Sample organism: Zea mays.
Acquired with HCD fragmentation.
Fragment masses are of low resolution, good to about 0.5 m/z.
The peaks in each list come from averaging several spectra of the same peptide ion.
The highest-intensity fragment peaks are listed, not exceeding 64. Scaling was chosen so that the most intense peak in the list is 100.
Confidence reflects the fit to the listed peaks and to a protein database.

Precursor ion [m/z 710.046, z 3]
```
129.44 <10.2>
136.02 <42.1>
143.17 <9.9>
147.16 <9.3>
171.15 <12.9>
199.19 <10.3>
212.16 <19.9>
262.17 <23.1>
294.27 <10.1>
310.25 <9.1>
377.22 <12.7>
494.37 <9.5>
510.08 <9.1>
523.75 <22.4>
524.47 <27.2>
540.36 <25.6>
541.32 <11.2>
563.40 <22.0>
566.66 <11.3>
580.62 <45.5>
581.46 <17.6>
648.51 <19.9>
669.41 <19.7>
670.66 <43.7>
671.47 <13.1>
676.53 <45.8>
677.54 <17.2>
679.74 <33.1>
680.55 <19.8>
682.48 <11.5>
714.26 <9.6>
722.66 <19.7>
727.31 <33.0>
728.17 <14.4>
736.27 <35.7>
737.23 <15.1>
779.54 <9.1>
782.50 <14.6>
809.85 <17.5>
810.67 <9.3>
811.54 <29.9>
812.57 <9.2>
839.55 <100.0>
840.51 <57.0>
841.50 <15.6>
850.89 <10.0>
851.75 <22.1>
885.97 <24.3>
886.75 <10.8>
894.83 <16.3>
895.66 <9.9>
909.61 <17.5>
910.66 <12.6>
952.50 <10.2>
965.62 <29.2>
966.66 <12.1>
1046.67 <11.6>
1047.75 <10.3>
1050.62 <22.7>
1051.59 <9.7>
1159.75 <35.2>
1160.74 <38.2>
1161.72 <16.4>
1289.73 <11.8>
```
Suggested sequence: RGSYVIYPNIGEVWALYK
Confidence: confident
Mods: none
Theoretical neutral mass: 2127.1153 Da
Intensity explained: 37%
Backbone bonds with an ion: 9 of 17
Annotation:
```
129.44 <10.2> ?
136.02 <42.1> Imm-Y
143.17 <9.9> ?
147.16 <9.3> y1
171.15 <12.9> ?
199.19 <10.3> ?
212.16 <19.9> ?
262.17 <23.1> ?
294.27 <10.1> ?
310.25 <9.1> y2
377.22 <12.7> ?
494.37 <9.5> y4
510.08 <9.1> ?
523.75 <22.4> ?
524.47 <27.2> ?
540.36 <25.6> ?
541.32 <11.2> ?
563.40 <22.0> b5
566.66 <11.3> ?
580.62 <45.5> ?
581.46 <17.6> ?
648.51 <19.9> a6
669.41 <19.7> ?
670.66 <43.7> ?
671.47 <13.1> ?
676.53 <45.8> b6
677.54 <17.2> b6 13C
679.74 <33.1> ?
680.55 <19.8> ?
682.48 <11.5> ?
714.26 <9.6> ?
722.66 <19.7> ?
727.31 <33.0> y12++
728.17 <14.4> ?
736.27 <35.7> ?
737.23 <15.1> ?
779.54 <9.1> y6
782.50 <14.6> ?
809.85 <17.5> ?
810.67 <9.3> ?
811.54 <29.9> a7
812.57 <9.2> ?
839.55 <100.0> b7
840.51 <57.0> b7 13C
841.50 <15.6> ?
850.89 <10.0> ?
851.75 <22.1> ?
885.97 <24.3> ?
886.75 <10.8> ?
894.83 <16.3> ?
895.66 <9.9> ?
909.61 <17.5> ?
910.66 <12.6> ?
952.50 <10.2> ?
965.62 <29.2> y8
966.66 <12.1> y8 13C
1046.67 <11.6> ?
1047.75 <10.3> ?
1050.62 <22.7> b9
1051.59 <9.7> b9 13C
1159.75 <35.2> ?
1160.74 <38.2> ?
1161.72 <16.4> ?
1289.73 <11.8> y11
```